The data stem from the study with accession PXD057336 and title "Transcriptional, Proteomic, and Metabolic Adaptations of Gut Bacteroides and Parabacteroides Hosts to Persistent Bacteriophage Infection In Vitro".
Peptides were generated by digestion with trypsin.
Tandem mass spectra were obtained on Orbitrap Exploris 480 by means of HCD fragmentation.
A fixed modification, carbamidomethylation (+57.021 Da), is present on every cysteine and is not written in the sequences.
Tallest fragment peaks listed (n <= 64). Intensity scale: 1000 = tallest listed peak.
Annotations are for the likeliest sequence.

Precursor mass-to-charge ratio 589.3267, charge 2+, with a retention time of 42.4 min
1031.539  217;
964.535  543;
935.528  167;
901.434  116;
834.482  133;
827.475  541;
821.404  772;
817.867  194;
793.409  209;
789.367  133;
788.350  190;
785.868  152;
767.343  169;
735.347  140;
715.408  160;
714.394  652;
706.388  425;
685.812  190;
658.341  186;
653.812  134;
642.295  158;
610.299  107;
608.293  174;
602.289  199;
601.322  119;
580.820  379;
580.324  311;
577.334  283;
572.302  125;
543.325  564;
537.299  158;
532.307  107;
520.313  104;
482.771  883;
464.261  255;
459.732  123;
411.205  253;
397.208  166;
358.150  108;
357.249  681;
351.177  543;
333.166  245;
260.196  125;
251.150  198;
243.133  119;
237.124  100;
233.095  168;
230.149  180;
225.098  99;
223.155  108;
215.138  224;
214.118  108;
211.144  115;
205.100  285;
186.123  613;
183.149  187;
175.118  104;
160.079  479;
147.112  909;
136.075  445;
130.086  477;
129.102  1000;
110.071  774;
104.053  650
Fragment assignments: 147.112 -> y1 +K, 260.196 -> y2 +L, 357.249 -> y3 +P, 520.313 -> y4 +Y, 577.334 -> y5 +G, 714.394 -> y6 +H, 827.475 -> y7 +L, 964.535 -> y8 +H, 482.771 -> y8^2+, 532.307 -> y9^2+ +V, 214.118 -> b2 +NV, 351.177 -> b3 +H, 464.261 -> b4 +L, 601.322 -> b5 +H, 658.341 -> b6 +G, 821.404 -> b7 +Y, 411.205 -> b7^2+, 459.732 -> b8^2+ +P, 1031.539 -> b9 +L, 129.102 -> y1-H2O, 130.086 -> y1-NH3, 333.166 -> b3-H2O, 901.434 -> b8-NH3, 186.123 -> a2, 793.409 -> a7, 580.324 -> p-H2O^2+, 183.149 -> int(PL-CO), 211.144 -> int(PL), 223.155 -> int(HL-CO), 251.150 -> int(HL), 358.150 -> int(HGY), 110.071 -> immonium H, 136.075 -> immonium Y
What it could be:
  NVHLHGYPLK (prob. 99%)
Modifications: none
Formula: C55H84N16O13
Calculated mass: 1176.6404 Da
Matched intensity: 65%
Backbone bonds with an ion: 9 of 9
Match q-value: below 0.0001
Source protein: 2-oxoglutarate oxidoreductase (DWX27_06270, A0A3E4KTU9)
Residues: 159-168
Species: Bacteroides intestinalis
Order taken from the database: none